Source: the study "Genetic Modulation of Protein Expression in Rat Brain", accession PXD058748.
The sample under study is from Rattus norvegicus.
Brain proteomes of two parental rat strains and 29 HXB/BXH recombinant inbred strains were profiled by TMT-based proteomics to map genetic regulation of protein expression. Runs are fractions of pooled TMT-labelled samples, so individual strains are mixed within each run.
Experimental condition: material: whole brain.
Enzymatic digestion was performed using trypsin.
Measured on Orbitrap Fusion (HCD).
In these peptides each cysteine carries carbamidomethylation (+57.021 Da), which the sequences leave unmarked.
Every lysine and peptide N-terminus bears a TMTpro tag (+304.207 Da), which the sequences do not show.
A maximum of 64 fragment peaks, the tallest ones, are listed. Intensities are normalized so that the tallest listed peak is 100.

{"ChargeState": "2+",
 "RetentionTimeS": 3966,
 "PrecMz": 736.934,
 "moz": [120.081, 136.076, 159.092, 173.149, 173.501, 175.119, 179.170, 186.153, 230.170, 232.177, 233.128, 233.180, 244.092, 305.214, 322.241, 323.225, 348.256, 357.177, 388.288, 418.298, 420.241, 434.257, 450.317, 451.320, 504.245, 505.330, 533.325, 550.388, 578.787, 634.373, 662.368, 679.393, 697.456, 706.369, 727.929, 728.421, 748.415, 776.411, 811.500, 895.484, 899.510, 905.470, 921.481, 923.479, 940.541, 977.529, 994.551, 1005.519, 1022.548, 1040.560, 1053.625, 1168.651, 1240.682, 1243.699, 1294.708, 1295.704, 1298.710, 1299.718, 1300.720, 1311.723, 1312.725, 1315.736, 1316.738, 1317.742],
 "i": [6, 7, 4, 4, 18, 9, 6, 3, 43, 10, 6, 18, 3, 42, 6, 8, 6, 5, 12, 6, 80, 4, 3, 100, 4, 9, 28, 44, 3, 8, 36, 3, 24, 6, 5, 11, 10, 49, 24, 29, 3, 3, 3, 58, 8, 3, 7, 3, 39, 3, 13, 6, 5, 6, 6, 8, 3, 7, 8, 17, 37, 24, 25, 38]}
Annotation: y1 at 451.320, b1 at 420.241, b5 at 923.479, b4 at 776.411, y2 at 550.388, whole tag at 305.214, b6 at 1022.548, b3 at 662.368, a5 at 895.484, b2 at 533.325, y3 at 697.456, y4 at 811.500, y6 at 1053.625, prec-NH3(2+) at 728.421, a4 at 748.415, a2 at 505.330, a3 at 634.373, y5 at 940.541, a6 at 994.551, F immonium at 120.081, int LEN at 357.177, prec-H2O(2+) at 727.929, int LENF at 504.245, int EN at 244.092, b6-NH3 at 1005.519, b5-H2O at 905.470
Likeliest peptide: DLENFVK, 99%
Modified residues: only the fixed ones
Formula: C55[13C]14H111N11[15N]4O19
Intensity explained: 62%
Backbone bonds with an ion: 6 of 6
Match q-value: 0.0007
Measured neutral mass: 1471.853 Da
Order taken from the database: none